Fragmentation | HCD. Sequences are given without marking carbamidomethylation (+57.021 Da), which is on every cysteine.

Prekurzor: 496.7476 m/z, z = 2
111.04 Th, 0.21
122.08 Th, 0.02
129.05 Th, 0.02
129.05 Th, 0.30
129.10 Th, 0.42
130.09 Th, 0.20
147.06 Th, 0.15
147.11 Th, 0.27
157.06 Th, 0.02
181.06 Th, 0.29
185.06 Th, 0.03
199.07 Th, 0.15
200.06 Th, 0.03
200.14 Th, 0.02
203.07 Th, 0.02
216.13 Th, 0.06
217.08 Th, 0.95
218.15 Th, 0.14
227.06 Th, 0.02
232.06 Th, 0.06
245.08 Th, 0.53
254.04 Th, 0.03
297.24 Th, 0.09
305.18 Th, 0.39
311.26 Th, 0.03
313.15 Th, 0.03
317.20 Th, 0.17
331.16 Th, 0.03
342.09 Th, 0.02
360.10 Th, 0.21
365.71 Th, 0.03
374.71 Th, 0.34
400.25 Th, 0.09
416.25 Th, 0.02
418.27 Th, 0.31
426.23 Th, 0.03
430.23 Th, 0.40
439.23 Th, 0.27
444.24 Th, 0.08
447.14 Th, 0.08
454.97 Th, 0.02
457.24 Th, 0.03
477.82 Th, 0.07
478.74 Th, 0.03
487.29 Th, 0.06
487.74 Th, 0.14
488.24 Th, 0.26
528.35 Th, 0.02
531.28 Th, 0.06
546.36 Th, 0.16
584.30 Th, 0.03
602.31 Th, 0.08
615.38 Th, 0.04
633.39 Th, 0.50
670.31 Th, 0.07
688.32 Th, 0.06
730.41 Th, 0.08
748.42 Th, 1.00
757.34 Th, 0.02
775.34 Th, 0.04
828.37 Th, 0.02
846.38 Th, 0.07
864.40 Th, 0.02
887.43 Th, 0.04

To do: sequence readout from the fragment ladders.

Precursor m/z = 496.7476, charge = 2+, neutral mass = 991.481 Da.

Start at 19.018 (water plus a proton) and follow the y series from the C-terminus:
y1 147.11: +128.09 = K
y2 218.15: +71.04 = A
y3 305.18: +87.03 = S
y4 418.27: +113.09 = L/I
y5 546.36: +128.09 = K
y6 633.39: +87.03 = S
y7 748.42: +115.03 = D
How far from the last y ion to MH+? 244.07 = tentatively D + E, order unknown

b ions, from the N-terminus, starting at a proton (1.007):
b2 245.08: +244.07 = tentatively D + E, or M(+15.99) + P, order unknown
b3 360.10: +115.02 = D
b4 447.14: +87.04 = S
b6 688.32: +241.18 = tentatively K + L/I, order unknown
b7 775.34: +87.02 = S
b8 846.38: +71.04 = A
Gap from the last b ion to MH+ - H2O: 128.10 = K

Together the steps give (244.07 Da)DSKLSAK, with each open stretch written as its mass. L stands for leucine or isoleucine, which have the same mass.

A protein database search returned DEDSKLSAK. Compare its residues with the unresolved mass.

- DE: calculated 244.070, observed 244.07
The whole peptide comes to 991.482 Da, against 991.481 measured.

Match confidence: near certain
Fragment annotation:
129.10 → y1-H2O
130.09 → y1-NH3
147.11 → y1
185.06 → internal DS-H2O
200.14 → y2-H2O
203.07 → internal DS
216.13 → internal SK
217.08 → a2
218.15 → y2
227.06 → b2-H2O
245.08 → b2
305.18 → y3
317.20 → y6(2+)
342.09 → b3-H2O
360.10 → b3
365.71 → y7-H2O(2+)
374.71 → y7(2+)
400.25 → y4-H2O
416.25 → internal SKLS
418.27 → y4
430.23 → y8-H2O(2+)
439.23 → y8(2+)
447.14 → b4
487.74 → precursor-H2O(2+)
488.24 → precursor-NH3(2+)
528.35 → y5-H2O
546.36 → y5
615.38 → y6-H2O
633.39 → y6
670.31 → b6-H2O
688.32 → b6
730.41 → y7-H2O
748.42 → y7
757.34 → b7-H2O
775.34 → b7
828.37 → b8-H2O
846.38 → b8